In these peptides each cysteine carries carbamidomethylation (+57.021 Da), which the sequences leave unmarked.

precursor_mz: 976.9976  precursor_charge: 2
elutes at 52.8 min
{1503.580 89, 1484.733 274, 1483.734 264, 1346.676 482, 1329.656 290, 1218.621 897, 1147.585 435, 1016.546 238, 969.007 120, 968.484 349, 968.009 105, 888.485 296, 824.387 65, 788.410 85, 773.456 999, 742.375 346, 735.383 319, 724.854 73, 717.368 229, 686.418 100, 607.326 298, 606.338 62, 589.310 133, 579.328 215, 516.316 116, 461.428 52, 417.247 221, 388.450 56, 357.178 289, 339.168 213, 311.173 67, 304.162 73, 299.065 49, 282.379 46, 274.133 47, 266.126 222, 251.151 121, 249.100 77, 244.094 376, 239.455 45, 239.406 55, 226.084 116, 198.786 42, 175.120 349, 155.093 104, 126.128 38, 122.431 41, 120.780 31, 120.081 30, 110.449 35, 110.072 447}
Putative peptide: ENLLHQAMQN(+0.98)SGIVLER, 99%
Monoisotopic mass: 1951.9786 Da; Precursor error: +1.1 ppm; Explained intensity: 87%; Taxon: Homo sapiens; Stretches of unproven order: E1-N2, G12-I13
Peak annotations:
{1503.580 89 = n/a, 1484.733 274 = y_13 iso1, 1483.734 264 = y_13, 1346.676 482 = y_12, 1329.656 290 = y_12-NH3, 1218.621 897 = y_11, 1147.585 435 = y_10, 1016.546 238 = y_9, 969.007 120 = n/a, 968.484 349 = precursor-NH3(2+), 968.009 105 = n/a, 888.485 296 = y_8, 824.387 65 = n/a, 788.410 85 = b_7-H2O, 773.456 999 = y_7, 742.375 346 = y_13(2+), 735.383 319 = b_6, 724.854 73 = n/a, 717.368 229 = b_6-H2O, 686.418 100 = y_6, 607.326 298 = b_5, 606.338 62 = n/a, 589.310 133 = b_5-H2O, 579.328 215 = a_5, 516.316 116 = y_4, 461.428 52 = n/a, 417.247 221 = y_3, 388.450 56 = n/a, 357.178 289 = b_3, 339.168 213 = b_3-H2O, 311.173 67 = n/a, 304.162 73 = y_2, 299.065 49 = n/a, 282.379 46 = n/a, 274.133 47 = n/a, 266.126 222 = internal HQ, 251.151 121 = internal LH, 249.100 77 = n/a, 244.094 376 = b_2, 239.455 45 = n/a, 239.406 55 = n/a, 226.084 116 = b_2-H2O, 198.786 42 = n/a, 175.120 349 = y_1, 155.093 104 = n/a, 126.128 38 = n/a, 122.431 41 = n/a, 120.780 31 = n/a, 120.081 30 = n/a, 110.449 35 = n/a, 110.072 447 = immonium H}

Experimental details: Sample source (organism): Homo sapiens. Digestion was done with trypsin. For these spectra the fragmentation method was HCD.